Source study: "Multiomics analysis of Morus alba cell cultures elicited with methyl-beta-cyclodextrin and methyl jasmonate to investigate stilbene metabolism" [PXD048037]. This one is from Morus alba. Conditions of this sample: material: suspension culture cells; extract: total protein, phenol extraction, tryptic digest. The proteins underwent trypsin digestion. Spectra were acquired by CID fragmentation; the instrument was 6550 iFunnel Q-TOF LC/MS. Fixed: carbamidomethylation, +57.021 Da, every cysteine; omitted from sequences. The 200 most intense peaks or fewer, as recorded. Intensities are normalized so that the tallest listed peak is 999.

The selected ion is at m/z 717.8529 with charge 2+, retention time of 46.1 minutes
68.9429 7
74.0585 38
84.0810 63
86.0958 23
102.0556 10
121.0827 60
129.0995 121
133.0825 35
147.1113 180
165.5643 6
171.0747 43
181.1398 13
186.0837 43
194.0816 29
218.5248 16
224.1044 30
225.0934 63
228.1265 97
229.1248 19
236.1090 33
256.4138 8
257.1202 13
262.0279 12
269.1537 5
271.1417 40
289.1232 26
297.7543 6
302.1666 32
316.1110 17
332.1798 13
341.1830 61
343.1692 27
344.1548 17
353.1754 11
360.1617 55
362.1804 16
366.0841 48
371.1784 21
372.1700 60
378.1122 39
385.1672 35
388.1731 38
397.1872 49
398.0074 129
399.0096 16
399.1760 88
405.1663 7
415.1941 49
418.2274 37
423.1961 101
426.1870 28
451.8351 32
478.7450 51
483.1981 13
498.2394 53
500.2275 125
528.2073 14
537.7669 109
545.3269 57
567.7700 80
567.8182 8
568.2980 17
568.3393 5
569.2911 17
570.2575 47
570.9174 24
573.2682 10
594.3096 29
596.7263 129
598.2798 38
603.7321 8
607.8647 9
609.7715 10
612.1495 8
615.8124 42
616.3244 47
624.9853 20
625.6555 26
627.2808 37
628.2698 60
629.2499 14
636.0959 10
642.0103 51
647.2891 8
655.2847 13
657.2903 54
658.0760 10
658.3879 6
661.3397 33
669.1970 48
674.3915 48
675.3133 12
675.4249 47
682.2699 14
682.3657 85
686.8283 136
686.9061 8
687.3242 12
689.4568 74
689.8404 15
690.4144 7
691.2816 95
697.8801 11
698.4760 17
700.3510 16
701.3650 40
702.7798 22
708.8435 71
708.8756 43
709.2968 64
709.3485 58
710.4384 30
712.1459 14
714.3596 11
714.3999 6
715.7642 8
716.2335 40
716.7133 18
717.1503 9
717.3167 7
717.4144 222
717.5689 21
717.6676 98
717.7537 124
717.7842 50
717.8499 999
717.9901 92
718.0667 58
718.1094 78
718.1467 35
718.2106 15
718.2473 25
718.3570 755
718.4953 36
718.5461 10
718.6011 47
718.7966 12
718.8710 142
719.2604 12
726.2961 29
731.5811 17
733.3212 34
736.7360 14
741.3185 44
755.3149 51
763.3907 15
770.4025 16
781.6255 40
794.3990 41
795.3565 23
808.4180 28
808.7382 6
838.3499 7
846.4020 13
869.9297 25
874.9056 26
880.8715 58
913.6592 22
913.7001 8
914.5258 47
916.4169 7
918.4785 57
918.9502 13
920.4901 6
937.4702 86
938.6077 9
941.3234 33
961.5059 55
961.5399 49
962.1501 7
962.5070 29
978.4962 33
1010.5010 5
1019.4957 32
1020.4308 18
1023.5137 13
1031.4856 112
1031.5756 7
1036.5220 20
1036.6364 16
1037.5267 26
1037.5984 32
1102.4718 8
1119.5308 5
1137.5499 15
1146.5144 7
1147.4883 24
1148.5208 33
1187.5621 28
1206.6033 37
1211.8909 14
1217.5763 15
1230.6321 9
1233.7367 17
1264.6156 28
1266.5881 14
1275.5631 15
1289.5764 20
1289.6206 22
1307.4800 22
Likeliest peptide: GFGHVEFATAEAAK
Conf.: firm
Formula: C65H95N17O20
Monoisotopic mass: 1433.6939 Da
Share of listed intensity explained: 25%
Bonds covered: 9 of 13
Residues the ladder does not order: G1-F2, G3-H4, T9-A10
Peak identities:
147.1113 y1
418.2274 y4
661.3397 y7
808.4180 y8
937.4702 y9
1036.5220 y10
615.8124 y12(2+)
399.1760 b4
498.2394 b5
627.2808 b6
423.1961 b8(2+)
1146.5144 b11
129.0995 y1-18
1019.4957 y10-17
500.2275 b10-18(2+)
371.1784 a4
708.8435 parent-18(2+)
717.8499 parent(2+)
74.0585 immonium T
84.0810 immonium K-17
102.0556 immonium E
709.3485 parent-18(2+)+i